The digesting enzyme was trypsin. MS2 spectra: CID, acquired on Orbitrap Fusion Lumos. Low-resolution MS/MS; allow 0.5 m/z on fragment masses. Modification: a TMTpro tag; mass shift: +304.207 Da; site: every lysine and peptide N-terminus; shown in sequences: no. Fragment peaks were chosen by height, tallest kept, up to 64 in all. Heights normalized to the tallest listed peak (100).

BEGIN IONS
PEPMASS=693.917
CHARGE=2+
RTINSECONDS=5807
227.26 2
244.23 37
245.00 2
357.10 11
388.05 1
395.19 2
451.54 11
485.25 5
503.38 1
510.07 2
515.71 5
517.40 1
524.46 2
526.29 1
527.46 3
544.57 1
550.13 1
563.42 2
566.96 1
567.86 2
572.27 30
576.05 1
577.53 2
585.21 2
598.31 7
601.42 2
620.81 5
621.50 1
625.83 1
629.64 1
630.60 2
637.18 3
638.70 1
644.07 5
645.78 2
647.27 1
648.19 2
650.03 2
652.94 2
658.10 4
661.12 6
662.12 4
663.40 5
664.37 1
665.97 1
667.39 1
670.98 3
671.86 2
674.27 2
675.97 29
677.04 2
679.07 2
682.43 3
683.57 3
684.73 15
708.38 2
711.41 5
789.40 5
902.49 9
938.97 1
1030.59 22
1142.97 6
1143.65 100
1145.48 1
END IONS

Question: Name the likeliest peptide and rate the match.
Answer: GQSVLLQLPQ, very strong, 99%

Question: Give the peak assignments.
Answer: 244.23 [y2+], 357.10 [y3+], 485.25 [y4+], 598.31 [y5+], 711.41 [y6+], 789.40 [b5+], 902.49 [b6+], 1030.59 [b7+], 1143.65 [b8+], 684.73 [precursor-H2O++]

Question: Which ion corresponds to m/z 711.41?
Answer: The m/z 711.41 peak is y6+, meaning the last 6 residues (LLQLPQ), charge 1+.

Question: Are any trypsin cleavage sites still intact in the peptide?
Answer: Count: 0.

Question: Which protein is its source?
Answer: Prohibitin 1 (PHB1, P35232), residues 263 to 272.